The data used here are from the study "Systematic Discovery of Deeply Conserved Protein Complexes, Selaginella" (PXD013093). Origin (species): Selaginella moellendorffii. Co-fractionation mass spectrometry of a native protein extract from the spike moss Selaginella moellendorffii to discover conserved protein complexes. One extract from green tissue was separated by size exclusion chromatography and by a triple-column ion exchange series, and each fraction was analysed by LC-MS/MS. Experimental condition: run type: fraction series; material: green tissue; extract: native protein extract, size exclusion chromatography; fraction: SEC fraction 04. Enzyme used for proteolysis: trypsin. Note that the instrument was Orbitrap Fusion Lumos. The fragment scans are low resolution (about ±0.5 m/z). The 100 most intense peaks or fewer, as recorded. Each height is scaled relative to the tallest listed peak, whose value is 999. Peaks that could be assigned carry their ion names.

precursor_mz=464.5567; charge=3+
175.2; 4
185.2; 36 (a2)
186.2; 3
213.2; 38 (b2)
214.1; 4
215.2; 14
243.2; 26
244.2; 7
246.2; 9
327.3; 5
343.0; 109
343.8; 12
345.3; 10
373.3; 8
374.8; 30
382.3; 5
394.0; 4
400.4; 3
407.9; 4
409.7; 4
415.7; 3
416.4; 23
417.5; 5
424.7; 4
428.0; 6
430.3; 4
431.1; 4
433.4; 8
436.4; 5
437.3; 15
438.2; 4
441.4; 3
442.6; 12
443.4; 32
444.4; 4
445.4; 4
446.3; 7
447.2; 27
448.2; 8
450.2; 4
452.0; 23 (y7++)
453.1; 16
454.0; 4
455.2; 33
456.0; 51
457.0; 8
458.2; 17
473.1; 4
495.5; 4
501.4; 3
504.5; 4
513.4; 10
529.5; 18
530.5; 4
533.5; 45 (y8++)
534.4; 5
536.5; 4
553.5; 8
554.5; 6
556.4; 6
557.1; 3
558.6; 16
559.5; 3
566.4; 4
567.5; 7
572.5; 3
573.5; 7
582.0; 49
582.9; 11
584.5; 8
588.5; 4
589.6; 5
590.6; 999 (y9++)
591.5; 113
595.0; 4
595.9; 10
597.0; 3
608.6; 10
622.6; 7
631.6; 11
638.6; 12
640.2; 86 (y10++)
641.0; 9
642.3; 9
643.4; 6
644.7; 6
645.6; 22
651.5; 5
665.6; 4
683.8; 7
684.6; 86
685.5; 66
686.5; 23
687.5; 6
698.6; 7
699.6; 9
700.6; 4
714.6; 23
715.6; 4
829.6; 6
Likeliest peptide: LVNYNHM(ox)MPTR
Estimated confidence: toss-up
Other contenders: LVNYNHMM(ox)PTR (toss-up)
Taxon: Selaginella moellendorffii